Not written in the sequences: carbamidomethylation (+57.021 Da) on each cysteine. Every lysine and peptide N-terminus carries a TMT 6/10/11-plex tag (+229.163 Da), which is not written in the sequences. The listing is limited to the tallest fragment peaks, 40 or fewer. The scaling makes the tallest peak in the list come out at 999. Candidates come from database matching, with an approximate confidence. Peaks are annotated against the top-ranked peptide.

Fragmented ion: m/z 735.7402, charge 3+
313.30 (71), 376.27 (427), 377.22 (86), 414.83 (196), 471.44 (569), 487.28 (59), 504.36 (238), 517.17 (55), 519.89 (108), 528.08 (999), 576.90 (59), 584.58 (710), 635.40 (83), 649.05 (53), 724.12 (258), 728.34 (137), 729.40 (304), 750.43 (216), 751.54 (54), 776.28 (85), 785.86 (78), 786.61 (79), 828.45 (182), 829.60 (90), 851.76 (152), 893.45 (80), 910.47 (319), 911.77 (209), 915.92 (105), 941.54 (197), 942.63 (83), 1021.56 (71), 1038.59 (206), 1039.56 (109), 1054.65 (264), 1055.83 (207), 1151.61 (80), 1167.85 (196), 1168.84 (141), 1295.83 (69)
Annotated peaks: 376.27 y1; 377.22 y1 isotope; 414.83 b6^2+; 471.44 b7^2+; 487.28 y2-NH3; 504.36 y2; 519.89 y6^2+; 528.08 b8^2+; 584.58 b9^2+; 635.40 y3; 728.34 b11^2+; 729.40 b5; 750.43 y4; 751.54 y4 isotope; 785.86 b12^2+; 828.45 b6; 829.60 b6 isotope; 851.76 b13^2+; 893.45 y5-NH3; 910.47 y5; 915.92 b14^2+; 941.54 b7; 942.63 b7 isotope; 1021.56 y6-NH3; 1038.59 y6; 1039.56 y6 isotope; 1054.65 b8; 1055.83 b8 isotope; 1151.61 y7; 1167.85 b9; 1168.84 b9 isotope; 1295.83 b10
Proposed peptide: SDPSIVLLLQCDMQK, very strong, 99%
Formula: C90[13C]8H167N21[15N]2O29S2
Theoretical neutral mass: 2204.1951 Da
Mass error: +1.7 ppm
Intensity explained: 89%
Backbone bonds with an ion: 10 of 14
Stretches of unproven order: S1-I5

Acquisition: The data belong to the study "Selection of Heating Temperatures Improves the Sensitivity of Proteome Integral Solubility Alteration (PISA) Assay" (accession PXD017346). Origin (species): Homo sapiens. Sample details: material: cell line lysate. The proteins were cleaved with trypsin. Instrument and fragmentation method: Orbitrap Fusion, CID. Expect fragment mass errors of up to 0.5 m/z.